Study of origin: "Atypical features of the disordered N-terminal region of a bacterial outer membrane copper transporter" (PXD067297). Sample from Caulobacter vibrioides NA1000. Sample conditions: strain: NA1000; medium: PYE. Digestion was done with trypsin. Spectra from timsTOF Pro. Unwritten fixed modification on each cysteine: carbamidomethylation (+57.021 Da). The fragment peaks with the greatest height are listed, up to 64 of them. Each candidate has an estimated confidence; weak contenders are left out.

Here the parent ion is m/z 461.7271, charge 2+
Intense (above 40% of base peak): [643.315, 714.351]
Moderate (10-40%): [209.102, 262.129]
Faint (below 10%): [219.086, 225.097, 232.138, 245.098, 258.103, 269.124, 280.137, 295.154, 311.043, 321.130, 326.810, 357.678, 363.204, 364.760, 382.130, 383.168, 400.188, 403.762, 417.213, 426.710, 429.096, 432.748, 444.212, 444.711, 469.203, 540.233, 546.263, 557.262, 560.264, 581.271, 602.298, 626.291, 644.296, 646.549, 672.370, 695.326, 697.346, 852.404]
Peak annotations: 209.102 b2+, 262.129 b3-H2O+, 280.137 b3+, 357.678 y6++, 400.188 y3-NH3+, 417.213 y3+, 469.203 int. PENQ, 546.263 y4+, 626.291 y5-NH3+, 643.315 y5+, 714.351 y6+
Putative peptide: AHAPENQR
Estimated confidence: confident
Modified residues: none
Theoretical neutral mass: 921.4417 Da
Error: -2.2 ppm
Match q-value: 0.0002
Observed mass: 921.440 Da